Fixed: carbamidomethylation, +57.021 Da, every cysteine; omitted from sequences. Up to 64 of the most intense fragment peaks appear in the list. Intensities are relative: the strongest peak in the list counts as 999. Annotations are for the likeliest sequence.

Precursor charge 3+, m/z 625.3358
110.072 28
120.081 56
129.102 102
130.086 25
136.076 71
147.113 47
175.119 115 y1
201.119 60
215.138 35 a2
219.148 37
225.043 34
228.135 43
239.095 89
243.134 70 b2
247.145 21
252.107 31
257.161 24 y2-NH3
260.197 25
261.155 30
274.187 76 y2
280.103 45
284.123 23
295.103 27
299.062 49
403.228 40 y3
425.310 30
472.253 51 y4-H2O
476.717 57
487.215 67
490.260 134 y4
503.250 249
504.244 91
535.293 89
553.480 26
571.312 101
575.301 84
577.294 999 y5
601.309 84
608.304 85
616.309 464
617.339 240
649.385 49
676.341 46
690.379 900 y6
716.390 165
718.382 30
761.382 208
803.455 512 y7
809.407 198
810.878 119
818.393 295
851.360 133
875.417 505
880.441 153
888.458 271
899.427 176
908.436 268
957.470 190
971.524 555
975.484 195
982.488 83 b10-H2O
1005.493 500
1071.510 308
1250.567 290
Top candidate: LEEEKGAAATALLSSEVR [fairly confident]
Chemical formula: C79H136N22O30 | Precursor mass error: +3.4 ppm | Share of listed intensity explained: 30% | Bond coverage: 8 of 17 | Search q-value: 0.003 | Stretches of unproven order: L1-E2, E3-A11

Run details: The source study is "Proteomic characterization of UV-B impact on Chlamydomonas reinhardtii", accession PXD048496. The analysed material came from Chlamydomonas reinhardtii. The sample: material: cells, membrane-enriched pellet; treatment: UV-B; time: 16 h; medium: High Salt Medium. Peptides were generated by digestion with trypsin. Note that the instrument was Q Exactive HF.